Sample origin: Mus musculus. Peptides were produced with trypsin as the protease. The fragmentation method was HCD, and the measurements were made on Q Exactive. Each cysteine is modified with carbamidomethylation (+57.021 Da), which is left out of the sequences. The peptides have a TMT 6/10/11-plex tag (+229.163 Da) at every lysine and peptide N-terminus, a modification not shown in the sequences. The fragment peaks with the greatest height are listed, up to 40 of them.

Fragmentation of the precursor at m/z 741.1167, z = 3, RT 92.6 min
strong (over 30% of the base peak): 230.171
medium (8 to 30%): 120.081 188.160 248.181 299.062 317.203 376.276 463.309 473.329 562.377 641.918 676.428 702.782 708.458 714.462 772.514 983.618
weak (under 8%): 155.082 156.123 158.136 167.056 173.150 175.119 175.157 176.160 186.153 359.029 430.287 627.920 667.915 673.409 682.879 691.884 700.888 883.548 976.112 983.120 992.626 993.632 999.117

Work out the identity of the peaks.
376.28 [y1], 463.31 [y2], 562.38 [y3], 772.51 [y5], 317.20 [b1], 430.29 [b2], 641.92 [b7++], 676.43 [b8-H3PO4++], 708.46 [prec-H3PO4+++], 230.17 [intact tag]

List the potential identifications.
SIERPLKS(+79.97)PLVSK
P(correct): 99%
Next best: -

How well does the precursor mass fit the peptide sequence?
The theoretical value, m/z 741.1145, yields a relative error of +3.0 ppm.

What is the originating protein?
GTPase-activating Rap/Ran-GAP domain-like protein 3 (Garnl3, Q3V0G7), residues 886 to 898.